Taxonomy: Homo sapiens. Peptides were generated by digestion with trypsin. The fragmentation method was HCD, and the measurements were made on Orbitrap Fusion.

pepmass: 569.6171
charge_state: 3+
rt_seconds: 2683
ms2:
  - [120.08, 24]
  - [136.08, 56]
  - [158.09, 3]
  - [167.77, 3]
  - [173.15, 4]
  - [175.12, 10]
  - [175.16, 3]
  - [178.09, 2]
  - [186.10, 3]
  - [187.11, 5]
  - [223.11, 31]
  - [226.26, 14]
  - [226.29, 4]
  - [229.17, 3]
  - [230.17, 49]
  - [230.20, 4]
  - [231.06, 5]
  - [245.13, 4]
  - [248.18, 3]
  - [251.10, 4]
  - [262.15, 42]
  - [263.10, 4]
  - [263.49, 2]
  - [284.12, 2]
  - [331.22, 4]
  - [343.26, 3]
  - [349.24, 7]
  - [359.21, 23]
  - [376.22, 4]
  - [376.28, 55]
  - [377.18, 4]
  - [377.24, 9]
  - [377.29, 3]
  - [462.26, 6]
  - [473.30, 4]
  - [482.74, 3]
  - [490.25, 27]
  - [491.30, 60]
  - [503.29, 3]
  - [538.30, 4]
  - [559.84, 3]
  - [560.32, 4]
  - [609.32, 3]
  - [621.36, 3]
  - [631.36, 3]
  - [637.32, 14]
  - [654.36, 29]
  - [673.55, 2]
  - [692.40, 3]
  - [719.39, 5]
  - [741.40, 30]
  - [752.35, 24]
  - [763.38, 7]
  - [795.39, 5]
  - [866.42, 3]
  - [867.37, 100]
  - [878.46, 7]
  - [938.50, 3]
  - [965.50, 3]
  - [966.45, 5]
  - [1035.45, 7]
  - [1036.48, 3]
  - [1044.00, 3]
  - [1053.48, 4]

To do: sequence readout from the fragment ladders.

Since the precursor at m/z 569.6171 has charge 3+, its neutral mass is 1705.829 Da.

The y ladder begins at 19.018 (water plus a proton) and is read from the C-terminus:
y1 376.28: +357.26 = K(+229.16)
y2 491.30: +115.02 = D
y3 654.36: +163.06 = Y
y4 741.40: +87.04 = S
Taking the last y ion from MH+ leaves 965.44 = residues left unassigned

Starting from a proton (1.007), the b series reads from the N-terminus:
b1 359.21: +358.20 = E with the terminal +229.16
b2 490.25: +131.04 = M
b3 637.32: +147.07 = F
b4 752.35: +115.03 = D
b5 867.37: +115.02 = D
b6 966.45: +99.08 = V
b7 1053.48: +87.03 = S
Last b ion to MH+ minus water: 635.35 = residues left unassigned

Peptide: (tmt)-EMFDDVSYDK(tmt) | calculated mass: 1705.827 Da.

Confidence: high
Ion assignments: 120.08 = imm F | 136.08 = imm Y | 187.11 = internal VS | 223.11 = internal SY-CO | 230.17 = tag ion | 231.06 = internal DD | 251.10 = internal SY | 263.10 = internal FD | 331.22 = a1 | 359.21 = b1 | 376.28 = y1 | 462.26 = a2 | 473.30 = y2-H2O | 490.25 = b2 | 491.30 = y2 | 609.32 = a3 | 637.32 = b3 | 654.36 = y3 | 741.40 = y4 | 752.35 = b4 | 867.37 = b5 | 966.45 = b6 | 1035.45 = b7-H2O | 1053.48 = b7